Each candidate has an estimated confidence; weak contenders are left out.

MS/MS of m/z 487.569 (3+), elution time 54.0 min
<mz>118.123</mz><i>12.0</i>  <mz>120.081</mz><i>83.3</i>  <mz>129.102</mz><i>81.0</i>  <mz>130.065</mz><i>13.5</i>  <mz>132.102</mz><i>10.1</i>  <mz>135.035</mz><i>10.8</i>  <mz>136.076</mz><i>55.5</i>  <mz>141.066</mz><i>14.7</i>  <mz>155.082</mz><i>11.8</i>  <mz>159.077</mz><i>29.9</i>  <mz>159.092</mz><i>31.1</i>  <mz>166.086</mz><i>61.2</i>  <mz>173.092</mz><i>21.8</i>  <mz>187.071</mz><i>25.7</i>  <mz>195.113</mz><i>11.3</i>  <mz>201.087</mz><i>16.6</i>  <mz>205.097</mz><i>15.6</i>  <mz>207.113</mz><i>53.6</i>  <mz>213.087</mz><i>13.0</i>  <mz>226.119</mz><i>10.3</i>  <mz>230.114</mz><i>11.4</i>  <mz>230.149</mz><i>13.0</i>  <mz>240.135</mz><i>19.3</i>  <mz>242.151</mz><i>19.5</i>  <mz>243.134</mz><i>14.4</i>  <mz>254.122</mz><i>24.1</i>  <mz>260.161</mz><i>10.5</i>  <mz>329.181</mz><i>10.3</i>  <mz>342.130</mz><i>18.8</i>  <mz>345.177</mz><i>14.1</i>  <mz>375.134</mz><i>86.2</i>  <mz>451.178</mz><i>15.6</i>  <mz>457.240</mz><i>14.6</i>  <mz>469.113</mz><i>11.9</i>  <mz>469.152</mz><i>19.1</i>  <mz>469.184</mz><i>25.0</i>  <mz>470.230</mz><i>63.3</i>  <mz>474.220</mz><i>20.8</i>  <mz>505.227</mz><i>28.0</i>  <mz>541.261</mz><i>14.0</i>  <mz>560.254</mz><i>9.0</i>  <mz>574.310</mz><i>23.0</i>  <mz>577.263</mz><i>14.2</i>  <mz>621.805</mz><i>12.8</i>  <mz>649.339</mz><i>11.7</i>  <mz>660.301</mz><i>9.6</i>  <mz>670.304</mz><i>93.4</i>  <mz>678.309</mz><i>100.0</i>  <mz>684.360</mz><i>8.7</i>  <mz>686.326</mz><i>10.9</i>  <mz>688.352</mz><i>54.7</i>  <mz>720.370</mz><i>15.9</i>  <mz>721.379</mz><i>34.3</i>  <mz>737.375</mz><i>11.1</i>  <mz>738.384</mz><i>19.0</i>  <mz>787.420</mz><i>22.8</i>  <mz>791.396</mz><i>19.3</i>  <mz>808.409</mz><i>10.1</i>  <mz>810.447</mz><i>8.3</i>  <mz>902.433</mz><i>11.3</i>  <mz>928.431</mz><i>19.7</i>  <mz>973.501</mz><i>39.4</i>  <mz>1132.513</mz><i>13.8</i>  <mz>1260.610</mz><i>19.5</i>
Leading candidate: AEKPDEITKDEW
Confidence in the match: firm, 99%
Calculated monoisotopic mass: 1459.6831 Da
Explained intensity: 29%
Bonds covered: 7 of 11
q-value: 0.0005
Source protein: Glucose-induced degradation protein 8 homolog (GID8, Q9NWU2)
Organism: Homo sapiens
Precursor neutral mass: 1459.685 Da
Residues whose order the peaks leave open: A1-E2, P4-D5, K9-E11
Labelled peaks: 678.309 (y5); 670.304 (b6); 159.092 (imm. W); 173.092 (a2); 474.220 (internal TKDE); 1260.610 (y10); 791.396 (y6); 342.130 (internal PDE); 201.087 (b2); 205.097 (y1); 577.263 (y4); 345.177 (internal TKD); 541.261 (b5); 1132.513 (y9); 621.805 (y10-H2O²⁺); 902.433 (y7-H2O); 686.326 (y11-H2O²⁺); 329.181 (b3); 660.301 (y5-H2O); 684.360 (internal PDEITK)

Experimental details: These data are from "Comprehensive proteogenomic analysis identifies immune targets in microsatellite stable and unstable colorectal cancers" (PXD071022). Sample organism: Homo sapiens. The sample: material: primary tumor tissue (sigmoid colon); clinical group: colon adenocarcinoma; extract: HLA class I peptides (W6/32 immunoprecipitation). These peptides were analyzed without prior protease digestion. Instrument = Orbitrap Ascend.